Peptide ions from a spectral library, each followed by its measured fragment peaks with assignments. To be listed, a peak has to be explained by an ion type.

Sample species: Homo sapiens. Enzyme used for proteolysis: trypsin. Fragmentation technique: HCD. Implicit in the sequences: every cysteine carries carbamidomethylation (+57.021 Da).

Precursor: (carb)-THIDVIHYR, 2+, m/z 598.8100
<pre>
136.076  11 imm(Y)
175.119  23 y1
201.123  5 int. ID-CO
223.155  16 int. HI-CO
229.118  9 int. ID
251.150  13 int. HI
264.109  24 b2-H2O
282.119  42 b2
338.182  10 y2
350.217  4 int. VIH
395.203  5 b3
458.212  9 y3-NH3
465.244  5 int. HIDV
475.241  17 y3
510.229  8 b4
526.785  26 y8++
588.325  17 y4
590.304  6 prec-NH3++
609.301  4 b5
687.393  42 y5
785.392  7 y6-NH3
802.419  100 y6
898.479  5 y7-NH3
915.504  80 y7
</pre>
Match probability: 99%